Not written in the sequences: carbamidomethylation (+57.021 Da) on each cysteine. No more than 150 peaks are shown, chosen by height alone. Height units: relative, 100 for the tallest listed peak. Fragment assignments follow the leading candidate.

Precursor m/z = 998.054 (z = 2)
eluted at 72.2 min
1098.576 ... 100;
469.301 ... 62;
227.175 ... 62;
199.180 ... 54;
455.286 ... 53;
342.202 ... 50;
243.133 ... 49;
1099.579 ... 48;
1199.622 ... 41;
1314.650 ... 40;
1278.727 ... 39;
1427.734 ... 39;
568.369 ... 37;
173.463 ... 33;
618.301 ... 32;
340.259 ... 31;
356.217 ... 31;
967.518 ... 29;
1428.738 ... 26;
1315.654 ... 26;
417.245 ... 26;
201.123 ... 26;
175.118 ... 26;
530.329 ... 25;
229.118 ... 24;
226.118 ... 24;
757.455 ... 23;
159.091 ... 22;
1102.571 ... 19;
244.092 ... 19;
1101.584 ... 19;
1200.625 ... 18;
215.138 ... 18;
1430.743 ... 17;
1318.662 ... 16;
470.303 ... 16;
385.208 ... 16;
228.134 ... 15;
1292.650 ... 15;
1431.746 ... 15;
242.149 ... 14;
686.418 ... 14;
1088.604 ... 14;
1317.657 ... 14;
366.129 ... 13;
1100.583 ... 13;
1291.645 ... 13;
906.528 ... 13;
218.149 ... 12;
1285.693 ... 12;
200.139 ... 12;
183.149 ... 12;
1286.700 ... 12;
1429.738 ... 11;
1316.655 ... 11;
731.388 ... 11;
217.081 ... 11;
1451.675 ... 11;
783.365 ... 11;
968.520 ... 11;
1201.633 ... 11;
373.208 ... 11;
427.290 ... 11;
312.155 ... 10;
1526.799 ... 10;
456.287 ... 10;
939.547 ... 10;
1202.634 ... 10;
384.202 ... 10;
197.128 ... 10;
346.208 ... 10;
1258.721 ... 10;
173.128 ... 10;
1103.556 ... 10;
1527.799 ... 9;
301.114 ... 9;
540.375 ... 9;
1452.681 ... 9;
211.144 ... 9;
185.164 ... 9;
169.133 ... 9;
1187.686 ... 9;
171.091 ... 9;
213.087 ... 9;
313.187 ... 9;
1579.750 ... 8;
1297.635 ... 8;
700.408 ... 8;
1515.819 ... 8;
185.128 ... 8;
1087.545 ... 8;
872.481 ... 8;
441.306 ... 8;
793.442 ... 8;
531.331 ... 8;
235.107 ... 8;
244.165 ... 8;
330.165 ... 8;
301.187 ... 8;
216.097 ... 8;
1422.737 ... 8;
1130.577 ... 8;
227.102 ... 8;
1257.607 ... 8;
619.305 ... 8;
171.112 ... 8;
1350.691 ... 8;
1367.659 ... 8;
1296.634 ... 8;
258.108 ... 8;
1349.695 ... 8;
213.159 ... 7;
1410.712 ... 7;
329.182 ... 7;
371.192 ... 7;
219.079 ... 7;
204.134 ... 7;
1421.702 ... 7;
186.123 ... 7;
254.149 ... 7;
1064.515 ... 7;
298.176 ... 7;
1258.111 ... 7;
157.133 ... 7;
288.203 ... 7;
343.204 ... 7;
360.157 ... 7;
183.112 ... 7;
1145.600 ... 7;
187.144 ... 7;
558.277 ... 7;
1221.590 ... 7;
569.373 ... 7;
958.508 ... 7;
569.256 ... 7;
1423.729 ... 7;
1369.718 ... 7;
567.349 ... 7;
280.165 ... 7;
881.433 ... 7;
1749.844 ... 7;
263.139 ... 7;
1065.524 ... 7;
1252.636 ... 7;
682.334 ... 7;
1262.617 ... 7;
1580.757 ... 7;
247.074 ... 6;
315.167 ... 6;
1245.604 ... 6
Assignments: y2 (218.149), y3 (346.208), y4 (417.245), y5 (530.329), y7 (686.418), y8 (757.455), y9 (872.481), y11 (1098.576), y12 (1199.622), y13 (1314.650), y14 (1427.734), y15 (1526.799), b2 (227.175), b3 (340.259), b4 (469.301), b5 (568.369), y2-H2O (200.139), y2-NH3 (201.123), y3-NH3 (329.182), y13-H2O (1296.634), y13-NH3 (1297.635), y14-NH3 (1410.712), a2 (199.180), a4 (441.306), a5 (540.375), int(AGV) (228.134), int(DAG) (244.092), int(LDT-H2O) (312.155), int(LAQ) (313.187), int(LDT) (330.165), int(IEV) (342.202), int(IIE) (356.217), int(IIEV) (455.286), int(PEDAGV) (569.256), int(IEV) isotope (343.204), int(IIEV) isotope (456.287), b4 isotope (470.303), y5 isotope (531.331), b5 isotope (569.373), y11 isotope (1099.579), y11 2nd isotope (1100.583), y12 isotope (1200.625), y12 2nd isotope (1201.633), y12 3rd isotope (1202.634), y13 isotope (1315.654), y13 2nd isotope (1316.655), y13 3rd isotope (1317.657), y14 isotope (1428.738), y14 2nd isotope (1429.738), y14 3rd isotope (1430.743), y15 isotope (1527.799)
Suggested sequence: IIIEVLDTPEDAGVLAQAK (prob. 0.99)
Modified residues: none; Molecular formula: C89H151N21O30; Matched intensity: 51%; Cleavages seen: 14 of 18; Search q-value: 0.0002

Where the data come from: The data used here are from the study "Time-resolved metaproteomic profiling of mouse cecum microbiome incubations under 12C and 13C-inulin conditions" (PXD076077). The enzyme used for digestion was trypsin. Instrument = Orbitrap Fusion; fragmentation = HCD.